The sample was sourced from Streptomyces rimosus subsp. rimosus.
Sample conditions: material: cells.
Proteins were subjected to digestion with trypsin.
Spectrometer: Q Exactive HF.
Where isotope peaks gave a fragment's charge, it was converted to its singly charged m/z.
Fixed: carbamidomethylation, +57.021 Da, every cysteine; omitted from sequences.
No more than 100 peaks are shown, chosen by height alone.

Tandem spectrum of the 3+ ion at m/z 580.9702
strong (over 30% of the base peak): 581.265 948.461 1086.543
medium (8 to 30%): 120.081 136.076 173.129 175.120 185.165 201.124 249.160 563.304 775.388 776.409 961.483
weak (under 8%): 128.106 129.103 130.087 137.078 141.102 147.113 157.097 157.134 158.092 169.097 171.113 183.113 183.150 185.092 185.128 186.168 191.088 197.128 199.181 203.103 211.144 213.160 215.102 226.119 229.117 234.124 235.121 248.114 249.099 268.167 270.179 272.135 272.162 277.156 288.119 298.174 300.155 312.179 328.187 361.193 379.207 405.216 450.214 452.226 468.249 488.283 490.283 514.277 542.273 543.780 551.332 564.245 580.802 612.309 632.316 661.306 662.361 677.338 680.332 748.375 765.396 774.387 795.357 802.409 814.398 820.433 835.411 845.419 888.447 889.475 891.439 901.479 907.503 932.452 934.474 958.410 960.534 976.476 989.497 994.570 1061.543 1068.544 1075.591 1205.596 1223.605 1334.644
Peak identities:
175.12 y1 +R
488.28 y4 +ELA
888.45 y8
989.50 y9 +T
1086.54 y10 +P
543.78 y10++
1223.61 y11 +H
612.31 y11++
814.40 y14++ +YIQ
277.16 b2 +IY
328.19 b5++ +IQH
748.38 b13++
158.09 y1-NH3
1068.54 y10-H2O
1205.60 y11-H2O
1334.64 y12-NH3
775.39 b14-NH3++
249.16 a2
272.16 int TLG
405.22 int YIQ
542.27 int YIQH
136.08 Y immonium
137.08 Y immonium 13C
Match: IYIQHPTLGDDELAR
Conf.: 99%
Modified residues: none
Theoretical neutral mass: 1739.8842 Da
Explained intensity: 26%
Source protein: Sugar phosphatase YidA (yidA, A0ABY3Z1Z1)
Taxon: Streptomyces rimosus
Observed mass: 1739.889 Da